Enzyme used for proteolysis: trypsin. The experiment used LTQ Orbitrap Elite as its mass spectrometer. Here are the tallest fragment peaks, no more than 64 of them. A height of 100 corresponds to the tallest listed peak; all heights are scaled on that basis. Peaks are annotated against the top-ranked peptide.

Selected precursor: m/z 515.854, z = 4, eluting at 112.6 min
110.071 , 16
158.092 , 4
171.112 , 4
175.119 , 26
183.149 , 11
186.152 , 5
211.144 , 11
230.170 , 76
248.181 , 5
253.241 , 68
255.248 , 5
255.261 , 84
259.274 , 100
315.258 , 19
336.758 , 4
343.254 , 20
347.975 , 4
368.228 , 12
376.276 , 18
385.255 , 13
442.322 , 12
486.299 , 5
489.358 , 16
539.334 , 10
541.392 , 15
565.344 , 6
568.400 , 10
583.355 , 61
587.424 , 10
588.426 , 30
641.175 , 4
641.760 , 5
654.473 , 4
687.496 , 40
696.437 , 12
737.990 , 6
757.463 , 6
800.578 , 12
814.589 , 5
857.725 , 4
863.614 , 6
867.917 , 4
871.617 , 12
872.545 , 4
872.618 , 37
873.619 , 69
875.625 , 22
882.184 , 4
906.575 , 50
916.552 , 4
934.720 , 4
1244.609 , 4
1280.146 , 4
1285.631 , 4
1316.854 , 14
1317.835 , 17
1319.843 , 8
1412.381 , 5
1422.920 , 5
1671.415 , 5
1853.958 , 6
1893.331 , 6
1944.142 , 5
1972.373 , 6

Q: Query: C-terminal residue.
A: R (arginine).

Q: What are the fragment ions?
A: 175.119 -> y_1, 385.255 -> y_3, 486.299 -> y_4, 583.355 -> y_5, 696.437 -> y_6, 906.575 -> y_8, 587.424 -> b_1, 158.092 -> y_1-NH3, 368.228 -> y_3-NH3, 565.344 -> y_5-H2O, 230.170 -> intact tag

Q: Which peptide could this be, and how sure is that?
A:
1) [TMT6plex]-K[TMT6plex]PLK[TMT6plex]PIIPTPLR - 0.99

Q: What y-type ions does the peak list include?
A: y1, y3, y4, y5, y6 and y8.